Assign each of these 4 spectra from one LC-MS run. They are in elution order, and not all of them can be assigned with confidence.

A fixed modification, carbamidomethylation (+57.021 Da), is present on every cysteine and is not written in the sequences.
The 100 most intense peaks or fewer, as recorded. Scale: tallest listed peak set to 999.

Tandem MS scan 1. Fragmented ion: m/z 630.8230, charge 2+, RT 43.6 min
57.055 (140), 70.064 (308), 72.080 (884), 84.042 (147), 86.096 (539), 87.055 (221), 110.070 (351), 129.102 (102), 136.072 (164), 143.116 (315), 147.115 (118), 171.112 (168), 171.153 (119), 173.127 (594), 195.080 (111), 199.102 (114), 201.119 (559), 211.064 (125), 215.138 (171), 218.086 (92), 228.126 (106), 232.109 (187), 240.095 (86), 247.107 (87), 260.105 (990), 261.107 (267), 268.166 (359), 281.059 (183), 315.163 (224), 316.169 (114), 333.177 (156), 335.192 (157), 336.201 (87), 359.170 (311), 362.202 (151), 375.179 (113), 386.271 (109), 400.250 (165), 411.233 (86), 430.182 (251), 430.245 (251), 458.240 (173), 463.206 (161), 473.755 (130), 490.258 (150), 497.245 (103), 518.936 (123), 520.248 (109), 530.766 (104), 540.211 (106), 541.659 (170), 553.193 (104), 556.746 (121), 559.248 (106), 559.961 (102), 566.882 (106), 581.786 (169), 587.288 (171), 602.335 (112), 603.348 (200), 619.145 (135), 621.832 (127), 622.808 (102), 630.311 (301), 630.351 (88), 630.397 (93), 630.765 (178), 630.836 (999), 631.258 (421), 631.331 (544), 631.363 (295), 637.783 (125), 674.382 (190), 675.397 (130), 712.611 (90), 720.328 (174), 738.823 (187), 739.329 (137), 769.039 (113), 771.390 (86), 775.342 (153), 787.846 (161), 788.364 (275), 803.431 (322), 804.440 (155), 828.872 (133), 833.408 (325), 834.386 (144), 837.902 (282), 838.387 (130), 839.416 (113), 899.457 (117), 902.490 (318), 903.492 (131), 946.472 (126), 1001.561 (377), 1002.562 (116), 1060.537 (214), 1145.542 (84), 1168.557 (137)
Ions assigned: no assignments
Leading candidate: unidentified

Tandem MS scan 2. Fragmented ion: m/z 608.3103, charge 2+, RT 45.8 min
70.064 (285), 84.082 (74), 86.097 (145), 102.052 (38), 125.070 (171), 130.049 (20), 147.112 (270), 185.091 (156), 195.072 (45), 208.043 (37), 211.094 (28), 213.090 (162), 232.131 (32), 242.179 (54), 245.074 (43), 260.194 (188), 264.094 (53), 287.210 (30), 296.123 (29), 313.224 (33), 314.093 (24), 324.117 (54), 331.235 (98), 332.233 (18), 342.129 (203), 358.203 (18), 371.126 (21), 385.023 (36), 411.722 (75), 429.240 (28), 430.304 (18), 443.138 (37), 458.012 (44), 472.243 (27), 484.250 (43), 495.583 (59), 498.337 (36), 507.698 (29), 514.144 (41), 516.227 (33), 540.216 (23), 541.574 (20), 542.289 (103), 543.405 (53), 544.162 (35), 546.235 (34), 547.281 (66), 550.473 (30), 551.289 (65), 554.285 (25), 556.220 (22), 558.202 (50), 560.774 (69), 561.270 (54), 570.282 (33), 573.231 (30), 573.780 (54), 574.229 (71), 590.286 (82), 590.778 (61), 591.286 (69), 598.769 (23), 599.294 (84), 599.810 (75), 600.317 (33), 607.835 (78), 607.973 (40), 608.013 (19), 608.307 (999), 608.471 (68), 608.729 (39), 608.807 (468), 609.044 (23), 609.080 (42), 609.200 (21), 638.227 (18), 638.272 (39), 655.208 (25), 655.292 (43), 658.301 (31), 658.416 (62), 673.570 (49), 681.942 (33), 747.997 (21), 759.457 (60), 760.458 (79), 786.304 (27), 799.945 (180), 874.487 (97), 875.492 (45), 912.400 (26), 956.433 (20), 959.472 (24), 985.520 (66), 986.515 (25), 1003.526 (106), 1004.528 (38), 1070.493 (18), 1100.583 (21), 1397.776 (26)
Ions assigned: 147.112 y1, 260.194 y2, 331.235 y3, 430.304 y4, 658.416 y6, 759.457 y7, 874.487 y8, 1003.526 y9, 1100.583 y10, 213.090 b2, 342.129 b3, 558.202 b5, 786.304 b7, 956.433 b9, 313.224 y3-H2O, 429.240 y8-NH3++, 985.520 y9-H2O, 542.289 y10-NH3++, 324.117 b3-H2O, 655.208 b6-H2O, 185.091 a2, 599.294 prec-H2O++, 608.307 prec++, 70.064 P immonium, 84.082 K-NH3 immonium, 86.097 L/I immonium, 608.807 prec++ isotope, 875.492 y8 isotope, 986.515 y9-H2O isotope, 1004.528 y9 isotope
Leading candidate: DPEDTDIVALK (prob. 0.99)
Mods: none | Bonds covered: 9 of 10 | Protein match: Aspartic proteinase (L484_008067, W9RRG4)

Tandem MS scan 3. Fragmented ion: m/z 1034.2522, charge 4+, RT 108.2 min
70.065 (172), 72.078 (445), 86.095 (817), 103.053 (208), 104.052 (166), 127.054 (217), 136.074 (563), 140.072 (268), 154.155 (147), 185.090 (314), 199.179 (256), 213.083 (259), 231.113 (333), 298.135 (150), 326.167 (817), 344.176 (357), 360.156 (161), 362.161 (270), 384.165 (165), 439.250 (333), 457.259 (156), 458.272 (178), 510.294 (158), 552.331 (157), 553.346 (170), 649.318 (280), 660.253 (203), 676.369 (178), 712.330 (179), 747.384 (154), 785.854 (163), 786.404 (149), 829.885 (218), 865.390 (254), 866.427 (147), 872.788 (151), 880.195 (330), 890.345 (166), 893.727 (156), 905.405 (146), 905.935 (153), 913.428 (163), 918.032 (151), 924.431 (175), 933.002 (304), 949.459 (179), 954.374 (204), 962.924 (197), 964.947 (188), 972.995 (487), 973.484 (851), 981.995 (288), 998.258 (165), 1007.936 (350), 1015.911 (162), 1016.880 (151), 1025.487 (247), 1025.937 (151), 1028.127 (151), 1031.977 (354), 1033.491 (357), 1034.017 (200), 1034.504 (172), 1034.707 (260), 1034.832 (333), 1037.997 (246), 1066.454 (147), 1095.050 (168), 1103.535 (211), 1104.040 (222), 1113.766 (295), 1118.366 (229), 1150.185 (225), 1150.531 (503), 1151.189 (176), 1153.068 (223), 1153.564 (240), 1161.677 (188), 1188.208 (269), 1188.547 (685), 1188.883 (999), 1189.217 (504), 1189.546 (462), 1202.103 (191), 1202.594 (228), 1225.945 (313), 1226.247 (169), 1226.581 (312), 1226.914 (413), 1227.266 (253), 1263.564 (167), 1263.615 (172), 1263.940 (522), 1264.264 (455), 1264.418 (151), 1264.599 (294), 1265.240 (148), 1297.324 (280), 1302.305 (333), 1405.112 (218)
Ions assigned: no assignments
Leading candidate: no confident match

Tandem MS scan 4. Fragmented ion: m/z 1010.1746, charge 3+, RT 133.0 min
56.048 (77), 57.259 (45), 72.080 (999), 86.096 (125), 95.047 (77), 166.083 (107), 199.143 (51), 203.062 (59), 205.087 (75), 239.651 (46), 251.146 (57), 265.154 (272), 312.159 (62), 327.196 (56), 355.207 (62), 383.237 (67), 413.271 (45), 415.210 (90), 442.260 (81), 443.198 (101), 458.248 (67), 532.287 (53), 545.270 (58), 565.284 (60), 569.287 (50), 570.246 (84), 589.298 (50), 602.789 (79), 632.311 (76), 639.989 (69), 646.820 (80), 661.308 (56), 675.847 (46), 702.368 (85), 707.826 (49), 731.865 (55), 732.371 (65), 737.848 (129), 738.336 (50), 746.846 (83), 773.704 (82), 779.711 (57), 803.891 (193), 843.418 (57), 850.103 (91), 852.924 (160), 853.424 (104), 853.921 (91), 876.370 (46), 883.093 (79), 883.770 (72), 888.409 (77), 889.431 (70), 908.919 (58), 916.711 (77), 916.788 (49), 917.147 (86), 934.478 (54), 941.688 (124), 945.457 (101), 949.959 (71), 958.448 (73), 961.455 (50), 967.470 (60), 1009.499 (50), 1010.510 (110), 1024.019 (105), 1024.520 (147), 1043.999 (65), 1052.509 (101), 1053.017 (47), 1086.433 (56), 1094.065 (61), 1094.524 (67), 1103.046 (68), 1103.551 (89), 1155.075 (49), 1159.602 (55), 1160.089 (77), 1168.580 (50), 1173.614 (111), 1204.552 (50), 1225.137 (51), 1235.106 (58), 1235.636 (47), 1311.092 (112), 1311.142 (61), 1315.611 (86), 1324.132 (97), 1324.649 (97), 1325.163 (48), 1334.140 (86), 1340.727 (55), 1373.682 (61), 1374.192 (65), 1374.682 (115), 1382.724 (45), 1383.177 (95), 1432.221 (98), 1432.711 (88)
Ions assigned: 166.083 y1, 265.154 y2, 251.146 b2, 602.789 b10++, 746.846 b13++, 852.924 b15++, 967.470 b17++, 1024.019 b18++, 1052.509 b19++, 1103.046 b20++, 1168.580 b21++, 1225.137 b22++, 1432.221 b26++, 737.848 b13-H2O++, 738.336 b13-NH3++, 1043.999 b19-NH3++, 1094.065 b20-H2O++, 1094.524 b20-NH3++, 1324.132 b24-H2O++, 1373.682 b25-H2O++, 72.080 V immonium, 86.096 L/I immonium, 853.424 b15++ isotope, 853.921 b15++ 2nd isotope, 1024.520 b18++ isotope, 1053.017 b19++ isotope, 1103.551 b20++ isotope, 1374.192 b25-H2O++ isotope, 1432.711 b26++ isotope
Leading candidate: HLE[Methyl]EHVSNLMSSNIVQTLGTMLDTVVF (prob. 0.20); HLEE[Methyl]HVSNLMSSNIVQTLGTMLDTVVF (prob. 0.20); something else (prob. 0.60)

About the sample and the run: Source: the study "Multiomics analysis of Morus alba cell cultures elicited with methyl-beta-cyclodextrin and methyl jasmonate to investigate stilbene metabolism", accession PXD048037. The origin of the sample is Morus alba. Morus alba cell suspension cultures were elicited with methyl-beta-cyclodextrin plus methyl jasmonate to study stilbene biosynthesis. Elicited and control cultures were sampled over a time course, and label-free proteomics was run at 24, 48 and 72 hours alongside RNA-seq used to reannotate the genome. Conditions of this sample: material: suspension culture cells; extract: total protein, phenol extraction, tryptic digest; treatment: control (unelicited); time: 24 h. Proteins were digested with trypsin. The spectra come from 6550 iFunnel Q-TOF LC/MS, and fragmentation was by CID.